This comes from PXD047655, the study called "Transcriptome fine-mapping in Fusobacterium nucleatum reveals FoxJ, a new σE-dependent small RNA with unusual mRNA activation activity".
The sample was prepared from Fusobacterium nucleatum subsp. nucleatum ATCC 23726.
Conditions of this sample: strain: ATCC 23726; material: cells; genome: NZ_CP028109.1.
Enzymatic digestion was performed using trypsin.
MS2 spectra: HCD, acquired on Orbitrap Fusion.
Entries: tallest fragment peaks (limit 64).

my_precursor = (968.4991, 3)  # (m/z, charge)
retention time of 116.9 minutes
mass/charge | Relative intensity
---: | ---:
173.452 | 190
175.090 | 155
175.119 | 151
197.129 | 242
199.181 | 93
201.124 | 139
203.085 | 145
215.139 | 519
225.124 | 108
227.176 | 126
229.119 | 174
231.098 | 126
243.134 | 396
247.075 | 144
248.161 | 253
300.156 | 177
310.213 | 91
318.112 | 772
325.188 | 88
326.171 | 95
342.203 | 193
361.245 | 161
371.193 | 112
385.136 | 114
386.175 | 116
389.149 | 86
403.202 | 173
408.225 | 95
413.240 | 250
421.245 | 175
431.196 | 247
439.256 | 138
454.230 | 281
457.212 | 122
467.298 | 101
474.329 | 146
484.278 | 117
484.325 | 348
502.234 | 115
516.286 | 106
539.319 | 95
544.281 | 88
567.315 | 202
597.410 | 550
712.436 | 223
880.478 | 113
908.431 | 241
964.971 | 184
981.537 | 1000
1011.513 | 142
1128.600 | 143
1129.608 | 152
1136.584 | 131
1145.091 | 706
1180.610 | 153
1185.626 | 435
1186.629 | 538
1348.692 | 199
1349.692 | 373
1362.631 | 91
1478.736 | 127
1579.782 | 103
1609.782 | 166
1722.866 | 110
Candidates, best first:
* AMDLLAPGIGEIIGGSQREDNYELLTK: high
PTMs: none; Precursor error: +0.3 ppm; Species: Fusobacterium nucleatum; Order not fixed by the main ion series: A1-M2, P7-I9, G10-I12, G14-D20, N21-E23, T26-K27
Marked peaks:
175.090  a2
203.085  b2
248.161  y2
300.156  int(IGE)
318.112  b3
325.188  int(PGIG)
342.203  int(DLL)
361.245  y3
403.202  a4
413.240  int(DLLA)
431.196  b4
454.230  int(PGIGE)
474.329  y4
516.286  a5
544.281  b5
567.315  int(PGIGEI)
880.478  y7
1011.513  y18++
1136.584  y21-NH3++
1145.091  y21++
1180.610  y22++
1609.782  y14
1722.866  y15